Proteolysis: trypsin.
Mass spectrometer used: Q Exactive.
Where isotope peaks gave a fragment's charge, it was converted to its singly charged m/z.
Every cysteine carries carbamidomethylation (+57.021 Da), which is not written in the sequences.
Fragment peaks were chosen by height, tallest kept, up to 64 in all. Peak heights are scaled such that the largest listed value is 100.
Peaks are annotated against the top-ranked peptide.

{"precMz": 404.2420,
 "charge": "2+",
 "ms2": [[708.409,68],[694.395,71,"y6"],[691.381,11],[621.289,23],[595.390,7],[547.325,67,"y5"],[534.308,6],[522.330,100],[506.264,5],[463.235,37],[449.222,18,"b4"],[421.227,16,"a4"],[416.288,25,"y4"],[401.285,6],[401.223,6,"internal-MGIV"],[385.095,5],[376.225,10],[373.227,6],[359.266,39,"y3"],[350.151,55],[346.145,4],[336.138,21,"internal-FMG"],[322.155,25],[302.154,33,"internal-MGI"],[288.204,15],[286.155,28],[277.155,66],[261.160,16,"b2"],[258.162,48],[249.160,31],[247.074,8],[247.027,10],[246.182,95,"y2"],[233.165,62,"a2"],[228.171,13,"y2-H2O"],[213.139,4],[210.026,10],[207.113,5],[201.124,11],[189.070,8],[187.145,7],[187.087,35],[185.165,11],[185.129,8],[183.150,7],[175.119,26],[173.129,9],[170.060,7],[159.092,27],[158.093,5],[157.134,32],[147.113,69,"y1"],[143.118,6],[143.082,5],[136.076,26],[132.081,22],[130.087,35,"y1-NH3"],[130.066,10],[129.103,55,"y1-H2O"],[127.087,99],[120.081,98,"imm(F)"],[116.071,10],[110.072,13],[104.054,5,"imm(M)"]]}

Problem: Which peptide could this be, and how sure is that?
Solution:
* IFMGIVK (0.99)

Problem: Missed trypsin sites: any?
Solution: None present.

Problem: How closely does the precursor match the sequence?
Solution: Calculation gives m/z 404.2435, hence an error of -3.7 ppm.

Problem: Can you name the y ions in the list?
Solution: y1, y2, y3, y4, y5 and y6.